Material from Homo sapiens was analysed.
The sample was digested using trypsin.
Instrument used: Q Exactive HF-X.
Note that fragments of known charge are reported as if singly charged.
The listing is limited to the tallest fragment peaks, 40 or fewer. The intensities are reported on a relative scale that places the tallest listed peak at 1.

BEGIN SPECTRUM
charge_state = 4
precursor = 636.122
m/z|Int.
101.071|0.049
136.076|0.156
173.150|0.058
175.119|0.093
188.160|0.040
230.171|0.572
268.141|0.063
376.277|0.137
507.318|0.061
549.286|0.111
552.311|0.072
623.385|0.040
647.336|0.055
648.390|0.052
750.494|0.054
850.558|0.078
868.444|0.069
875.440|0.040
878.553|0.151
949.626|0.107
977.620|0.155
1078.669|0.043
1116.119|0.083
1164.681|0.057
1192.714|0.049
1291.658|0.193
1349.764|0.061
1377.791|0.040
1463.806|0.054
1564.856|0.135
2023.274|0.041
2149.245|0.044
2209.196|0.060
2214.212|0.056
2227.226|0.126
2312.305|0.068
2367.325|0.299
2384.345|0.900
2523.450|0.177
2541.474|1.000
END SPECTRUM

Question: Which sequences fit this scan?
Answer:
* [+229.1629]-YK[+229.1629]QVTNGQGENK[+229.1629]MK[+229.1629] [0.99]

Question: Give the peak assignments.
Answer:
m/z 2541.474: prec
m/z 230.171: whole tag
m/z 136.076: imm Y
m/z 977.620: b(4)
m/z 878.553: b(3)
m/z 376.277: y(1)
m/z 1564.856: y(10)
m/z 949.626: a(4)
m/z 850.558: a(3)
m/z 507.318: y(2)
m/z 1349.764: y(8)
m/z 1164.681: y(6)
m/z 1463.806: y(9)
m/z 750.494: b(2)
m/z 101.071: imm Q
m/z 1192.714: b(6)
m/z 2149.245: y(13)
m/z 1078.669: b(5)
m/z 1377.791: b(8)

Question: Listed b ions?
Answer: b2, b3, b4, b5, b6 and b8.

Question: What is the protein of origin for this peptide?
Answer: C-Jun-amino-terminal kinase-interacting protein 4 (SPAG9, O60271), residues 654 to 667.

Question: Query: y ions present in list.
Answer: y1, y2, y6, y8, y9, y10 and y13.

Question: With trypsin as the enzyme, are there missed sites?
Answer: 2 (after K2 and K12).